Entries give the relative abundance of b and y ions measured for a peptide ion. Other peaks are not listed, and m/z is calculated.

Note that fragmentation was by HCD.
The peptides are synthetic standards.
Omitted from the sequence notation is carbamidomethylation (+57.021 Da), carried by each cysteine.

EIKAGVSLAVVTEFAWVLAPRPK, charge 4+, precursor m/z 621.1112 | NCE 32
343.198, 161 = b7 2+
497.319, 959 = y4
568.357, 855 = y5
592.851, 182 = y10 2+
649.372, 219 = b13 2+
681.441, 999 = y6
685.388, 362 = b7
707.896, 702 = y12 2+
757.430, 946 = y13 2+
758.424, 384 = b15 2+
780.509, 644 = y7
806.964, 444 = y14 2+
842.483, 474 = y15 2+
869.509, 263 = b9
966.588, 460 = y8
1037.625, 214 = y9

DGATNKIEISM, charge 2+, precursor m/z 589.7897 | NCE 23
150.058, 334 = y1
173.056, 71 = b2
237.090, 999 = y2
244.093, 101 = b3
345.140, 48 = b4
350.174, 106 = y3
415.206, 83 = b8 2+
459.183, 16 = b5
468.247, 28 = y8 2+
471.748, 134 = b9 2+
479.217, 37 = y4
503.766, 17 = y9 2+
515.264, 229 = b10 2+
587.278, 32 = b6
592.301, 18 = y5
700.362, 94 = b7
720.396, 31 = y6
829.405, 382 = b8
834.439, 78 = y7
935.487, 126 = y8
942.489, 713 = b9
1029.521, 186 = b10

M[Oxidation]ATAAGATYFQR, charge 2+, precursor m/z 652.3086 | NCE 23
175.119, 60 = y1
219.080, 650 = b2
303.178, 59 = y2
320.127, 251 = b3
391.165, 179 = b4
450.246, 123 = y3
457.230, 19 = y8 2+
462.202, 343 = b5
492.749, 10 = y9 2+
519.223, 61 = b6
543.272, 76 = y10 2+
578.791, 11 = y11 2+
590.260, 84 = b7
613.309, 158 = y4
691.308, 43 = b8
714.357, 292 = y5
785.394, 175 = y6
842.416, 999 = y7
854.371, 22 = b9
913.453, 670 = y8
984.490, 578 = y9
1001.440, 12 = b10
1085.537, 454 = y10
1129.498, 17 = b11
1156.575, 45 = y11